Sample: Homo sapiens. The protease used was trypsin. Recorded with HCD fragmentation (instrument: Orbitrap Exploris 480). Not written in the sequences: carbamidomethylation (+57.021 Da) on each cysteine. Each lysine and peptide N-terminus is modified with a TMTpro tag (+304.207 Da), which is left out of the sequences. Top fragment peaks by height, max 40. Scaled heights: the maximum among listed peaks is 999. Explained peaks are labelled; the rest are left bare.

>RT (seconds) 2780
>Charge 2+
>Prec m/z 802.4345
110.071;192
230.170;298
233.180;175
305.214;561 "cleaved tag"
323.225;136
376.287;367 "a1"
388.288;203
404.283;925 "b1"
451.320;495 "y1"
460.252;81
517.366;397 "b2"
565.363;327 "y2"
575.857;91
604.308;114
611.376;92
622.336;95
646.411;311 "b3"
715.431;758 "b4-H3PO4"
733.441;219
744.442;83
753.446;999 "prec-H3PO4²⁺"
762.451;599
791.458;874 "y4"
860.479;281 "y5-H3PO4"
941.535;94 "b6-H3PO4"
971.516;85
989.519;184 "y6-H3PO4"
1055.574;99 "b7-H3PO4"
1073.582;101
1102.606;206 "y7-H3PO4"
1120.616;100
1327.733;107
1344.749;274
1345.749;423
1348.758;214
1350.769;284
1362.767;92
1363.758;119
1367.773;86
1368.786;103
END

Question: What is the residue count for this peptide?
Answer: Number of residues: 8.

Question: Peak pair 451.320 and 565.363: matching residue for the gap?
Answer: Peak-to-peak difference 114.043; matches asparagine (N), residue mass 114.043.

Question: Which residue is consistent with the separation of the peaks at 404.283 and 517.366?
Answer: The match is leucine or isoleucine (L/I): gap 113.083, residue mass 113.084.

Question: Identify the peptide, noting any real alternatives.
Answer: {"VLES(ph)PENK": 0.99}

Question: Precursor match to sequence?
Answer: The error is +1.8 ppm relative to the theoretical m/z of 802.4330.

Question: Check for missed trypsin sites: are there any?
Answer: It has none.

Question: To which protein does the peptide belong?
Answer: EH domain-binding protein 1-like protein 1 (EHBP1L1, Q8N3D4), residues 961 to 968.